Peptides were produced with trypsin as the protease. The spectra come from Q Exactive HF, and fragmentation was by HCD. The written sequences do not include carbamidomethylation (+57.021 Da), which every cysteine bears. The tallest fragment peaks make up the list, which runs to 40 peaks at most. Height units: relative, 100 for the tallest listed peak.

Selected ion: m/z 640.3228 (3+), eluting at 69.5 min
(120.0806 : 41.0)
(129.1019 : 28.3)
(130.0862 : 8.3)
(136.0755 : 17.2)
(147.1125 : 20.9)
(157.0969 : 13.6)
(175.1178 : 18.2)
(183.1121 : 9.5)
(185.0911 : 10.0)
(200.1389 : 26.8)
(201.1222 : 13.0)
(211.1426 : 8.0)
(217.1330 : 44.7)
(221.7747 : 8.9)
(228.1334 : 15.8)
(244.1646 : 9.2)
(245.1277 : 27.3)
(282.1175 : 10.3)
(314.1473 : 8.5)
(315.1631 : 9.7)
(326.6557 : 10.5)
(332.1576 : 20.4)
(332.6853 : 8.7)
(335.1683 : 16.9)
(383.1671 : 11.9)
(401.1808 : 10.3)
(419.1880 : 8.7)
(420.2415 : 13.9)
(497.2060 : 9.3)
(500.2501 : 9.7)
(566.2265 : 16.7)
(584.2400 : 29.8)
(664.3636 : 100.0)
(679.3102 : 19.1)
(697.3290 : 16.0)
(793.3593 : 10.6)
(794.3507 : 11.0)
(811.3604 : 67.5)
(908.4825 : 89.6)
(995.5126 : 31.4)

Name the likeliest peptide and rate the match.
GSHTNSINISPFPFSSVK
Assignment confidence: 0.99

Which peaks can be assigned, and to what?
120.0806  Imm-F
129.1019  y1-H2O
130.0862  y1-NH3
147.1125  y1
157.0969  internal-SP-CO
183.1121  internal-SI-H2O
185.0911  internal-SP
200.1389  internal-IN-CO
201.1222  internal-SI
217.1330  internal-PF-CO
228.1334  internal-IN
245.1277  internal-PF
282.1175  b3
314.1473  internal-SPF-H2O
315.1631  internal-NSI
332.1576  internal-SPF
332.6853  y6²⁺
383.1671  b4
419.1880  internal-PFSS
420.2415  y4
497.2060  b5
566.2265  b6-H2O
584.2400  b6
664.3636  y6
679.3102  b7-H2O
697.3290  b7
793.3593  b8-H2O
794.3507  b8-NH3
811.3604  b8
908.4825  y8
995.5126  y9

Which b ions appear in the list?
b3, b4, b5, b6, b7 and b8.

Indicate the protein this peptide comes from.
DNA excision repair protein ERCC-6-like (Ercc6l, Q8BHK9), residues 1034 to 1051.

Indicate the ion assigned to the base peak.
You are looking at y6 at m/z 664.3636, which corresponds to the last 6 residues (PFSSVK), charge 1+.

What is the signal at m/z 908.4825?
Peak at m/z 908.4825, assigned y8: the last 8 residues (PFPFSSVK), charge 1+.